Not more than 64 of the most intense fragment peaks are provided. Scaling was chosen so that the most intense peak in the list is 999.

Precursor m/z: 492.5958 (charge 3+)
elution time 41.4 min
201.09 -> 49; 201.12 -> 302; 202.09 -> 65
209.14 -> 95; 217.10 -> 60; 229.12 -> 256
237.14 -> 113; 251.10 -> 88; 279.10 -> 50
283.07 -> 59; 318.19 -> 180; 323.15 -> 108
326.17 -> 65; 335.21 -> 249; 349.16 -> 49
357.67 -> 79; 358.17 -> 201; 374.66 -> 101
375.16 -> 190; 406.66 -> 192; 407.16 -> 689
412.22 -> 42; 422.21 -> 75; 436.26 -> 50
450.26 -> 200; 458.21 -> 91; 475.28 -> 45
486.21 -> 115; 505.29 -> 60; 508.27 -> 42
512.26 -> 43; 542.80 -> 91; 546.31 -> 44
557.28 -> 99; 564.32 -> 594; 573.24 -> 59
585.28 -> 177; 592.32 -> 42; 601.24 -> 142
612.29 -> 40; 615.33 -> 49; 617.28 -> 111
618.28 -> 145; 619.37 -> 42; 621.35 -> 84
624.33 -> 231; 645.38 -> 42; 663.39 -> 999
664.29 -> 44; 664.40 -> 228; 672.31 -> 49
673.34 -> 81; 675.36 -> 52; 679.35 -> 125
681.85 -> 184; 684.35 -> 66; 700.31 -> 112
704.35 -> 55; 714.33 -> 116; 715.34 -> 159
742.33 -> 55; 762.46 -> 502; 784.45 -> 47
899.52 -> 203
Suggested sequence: LDYGQHVVAGTPGR[Label:13C(6)]
Conf.: 0.99
Formula: C58[13C]6H100N20O20
Theoretical neutral mass: 1474.7624 Da
Intensity explained: 58%
Cleavages seen: 9 of 13
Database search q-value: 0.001
Organism: Homo sapiens
Labelled peaks: 335.21 -> y3+; 436.26 -> y4+; 564.32 -> y6+; 663.39 -> y7+; 762.46 -> y8+; 899.52 -> y9+; 450.26 -> y9++; 542.80 -> y11++; 624.33 -> y12++; 681.85 -> y13++; 229.12 -> b2+; 714.33 -> b6+; 357.67 -> b6++; 318.19 -> y3-NH3+; 475.28 -> y5-H2O+; 546.31 -> y6-H2O+; 645.38 -> y7-H2O+; 505.29 -> y10-H2O++; 615.33 -> y12-H2O++; 673.34 -> y13-NH3++; 349.16 -> b6-NH3++; 201.12 -> a2+; 209.14 -> internal HV-CO; 237.14 -> internal HV; 251.10 -> internal DY-CO; 279.10 -> internal DY; 323.15 -> internal GQH; 422.21 -> internal GQHV; 486.21 -> internal YGQH

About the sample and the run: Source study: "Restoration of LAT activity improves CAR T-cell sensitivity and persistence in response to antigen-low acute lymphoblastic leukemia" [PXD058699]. Taxonomy: Homo sapiens. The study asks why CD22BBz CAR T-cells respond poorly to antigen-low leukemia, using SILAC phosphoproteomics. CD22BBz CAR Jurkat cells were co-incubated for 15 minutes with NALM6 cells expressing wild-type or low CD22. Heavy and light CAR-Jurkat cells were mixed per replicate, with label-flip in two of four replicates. Conditions of this sample: strain: Jurkat (CD22BBz CAR clone) co-incubated with NALM6; material: cells; time: 15 min co-incubation; extract: phosphopeptides (TiO2 and Fe-NTA enrichment); fraction: high pH fraction 6. Proteolytic enzyme: trypsin. Acquired on Q Exactive HF-X with HCD.